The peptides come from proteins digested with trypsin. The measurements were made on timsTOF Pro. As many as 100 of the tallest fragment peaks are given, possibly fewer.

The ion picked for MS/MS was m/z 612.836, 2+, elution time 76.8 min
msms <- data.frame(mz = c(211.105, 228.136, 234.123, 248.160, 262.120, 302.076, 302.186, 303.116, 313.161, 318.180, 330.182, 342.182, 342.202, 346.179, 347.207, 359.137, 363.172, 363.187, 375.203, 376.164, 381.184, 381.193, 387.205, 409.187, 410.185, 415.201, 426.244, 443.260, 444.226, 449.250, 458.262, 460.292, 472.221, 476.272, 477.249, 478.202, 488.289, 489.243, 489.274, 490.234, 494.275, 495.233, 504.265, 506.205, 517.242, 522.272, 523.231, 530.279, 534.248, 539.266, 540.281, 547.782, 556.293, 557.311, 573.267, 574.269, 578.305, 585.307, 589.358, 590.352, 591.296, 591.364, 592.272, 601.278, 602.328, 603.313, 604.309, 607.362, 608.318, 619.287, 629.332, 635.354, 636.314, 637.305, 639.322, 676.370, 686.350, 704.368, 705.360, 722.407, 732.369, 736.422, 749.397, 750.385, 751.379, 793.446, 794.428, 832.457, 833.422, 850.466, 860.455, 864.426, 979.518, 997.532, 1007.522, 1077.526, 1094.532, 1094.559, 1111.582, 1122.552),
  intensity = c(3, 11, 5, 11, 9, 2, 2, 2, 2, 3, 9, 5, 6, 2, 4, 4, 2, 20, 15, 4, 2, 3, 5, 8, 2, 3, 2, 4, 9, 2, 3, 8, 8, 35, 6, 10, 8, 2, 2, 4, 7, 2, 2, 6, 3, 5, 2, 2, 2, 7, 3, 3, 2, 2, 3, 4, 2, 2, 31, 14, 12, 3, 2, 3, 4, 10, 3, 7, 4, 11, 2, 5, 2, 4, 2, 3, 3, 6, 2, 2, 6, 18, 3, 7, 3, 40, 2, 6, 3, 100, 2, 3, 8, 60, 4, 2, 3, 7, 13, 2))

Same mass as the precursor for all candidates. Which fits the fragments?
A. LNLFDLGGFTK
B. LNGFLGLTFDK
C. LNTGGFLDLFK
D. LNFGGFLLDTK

D.

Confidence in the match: 0.99
Fragment assignments:
- 248.160: y2
- 363.187: y3
- 476.272: y4
- 589.358: y5
- 736.422: y6
- 793.446: y7
- 850.466: y8
- 997.532: y9
- 1111.582: y10
- 556.293: y10 2+
- 228.136: b2
- 375.203: b3
- 489.243: b5
- 636.314: b6
- 749.397: b7
- 458.262: y4-H2O
- 832.457: y8-H2O
- 979.518: y9-H2O
- 1094.559: y10-NH3
- 547.782: y10-NH3 2+
- 211.105: b2-NH3
- 415.201: b4-NH3
- 472.221: b5-NH3
- 619.287: b6-NH3
- 732.369: b7-NH3
- 347.207: a3
- 608.318: a6
- 234.123: NF-CO internal
- 262.120: NF internal
- 318.180: GFL internal
- 342.202: LLD internal
- 376.164: NFGG internal
- 409.187: FGGF internal
- 489.274: FLLD internal